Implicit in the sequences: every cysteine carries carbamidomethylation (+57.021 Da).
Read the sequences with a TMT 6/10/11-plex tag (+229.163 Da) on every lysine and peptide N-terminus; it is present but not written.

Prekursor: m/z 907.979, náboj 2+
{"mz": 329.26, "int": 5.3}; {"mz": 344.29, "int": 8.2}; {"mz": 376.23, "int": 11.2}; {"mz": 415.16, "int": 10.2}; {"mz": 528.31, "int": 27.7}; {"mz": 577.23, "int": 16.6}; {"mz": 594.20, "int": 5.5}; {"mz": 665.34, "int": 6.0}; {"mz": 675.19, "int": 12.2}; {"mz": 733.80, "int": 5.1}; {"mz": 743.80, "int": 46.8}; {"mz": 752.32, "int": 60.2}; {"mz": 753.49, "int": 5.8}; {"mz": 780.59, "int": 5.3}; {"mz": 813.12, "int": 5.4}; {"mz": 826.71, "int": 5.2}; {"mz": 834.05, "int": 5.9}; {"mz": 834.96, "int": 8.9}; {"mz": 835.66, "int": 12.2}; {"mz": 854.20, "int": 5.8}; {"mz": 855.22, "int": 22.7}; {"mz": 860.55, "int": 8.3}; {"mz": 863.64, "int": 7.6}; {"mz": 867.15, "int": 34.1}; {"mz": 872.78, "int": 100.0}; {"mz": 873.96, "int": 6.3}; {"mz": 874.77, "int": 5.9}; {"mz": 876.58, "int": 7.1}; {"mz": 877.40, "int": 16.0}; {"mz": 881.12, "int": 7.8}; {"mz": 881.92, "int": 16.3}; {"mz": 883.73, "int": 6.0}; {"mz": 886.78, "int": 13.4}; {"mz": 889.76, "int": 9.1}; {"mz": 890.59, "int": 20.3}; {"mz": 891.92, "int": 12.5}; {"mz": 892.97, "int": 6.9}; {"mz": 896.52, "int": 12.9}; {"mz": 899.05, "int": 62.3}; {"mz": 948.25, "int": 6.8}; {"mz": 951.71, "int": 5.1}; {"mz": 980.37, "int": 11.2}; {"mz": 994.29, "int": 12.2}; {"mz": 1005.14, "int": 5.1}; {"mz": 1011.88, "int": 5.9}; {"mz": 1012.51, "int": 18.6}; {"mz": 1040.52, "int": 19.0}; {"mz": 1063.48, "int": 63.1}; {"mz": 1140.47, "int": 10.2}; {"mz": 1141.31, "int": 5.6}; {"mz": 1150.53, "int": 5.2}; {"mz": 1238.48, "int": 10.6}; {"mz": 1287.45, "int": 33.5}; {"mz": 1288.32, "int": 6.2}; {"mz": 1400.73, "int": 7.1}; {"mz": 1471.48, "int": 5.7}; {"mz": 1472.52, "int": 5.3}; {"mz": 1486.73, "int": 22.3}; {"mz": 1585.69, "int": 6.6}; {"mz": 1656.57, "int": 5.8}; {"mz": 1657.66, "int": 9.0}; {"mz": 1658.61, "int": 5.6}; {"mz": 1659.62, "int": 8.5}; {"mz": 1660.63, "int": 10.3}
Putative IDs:
* NALFCLDSAW[Dioxidation]K (high)
Calculated monoisotopic mass: 1813.9439 Da | Intensity explained: 44% | Protein match: Alpha-2-macroglobulin (A2M, Q7SIH1) | Species: Bos taurus
Explained peaks:
376.23	y1
594.20	y2
665.34	y3
752.32	y4
867.15	y5
980.37	y6
1140.47	y7
1287.45	y8
1400.73	y9
1471.48	y10
344.29	b1
415.16	b2
528.31	b3
675.19	b4
948.25	b6
1063.48	b7
1150.53	b8
577.23	y2-NH3
899.05	parent-H2O^2
753.49	y4+i
1141.31	y7+i
1288.32	y8+i
1472.52	y10+i

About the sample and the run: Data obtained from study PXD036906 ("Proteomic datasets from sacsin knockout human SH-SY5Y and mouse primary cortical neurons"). Species sampled: Mus musculus. Proteolysis was carried out with trypsin. Fragmentation mode: CID. Fragment tolerance: 0.5 m/z.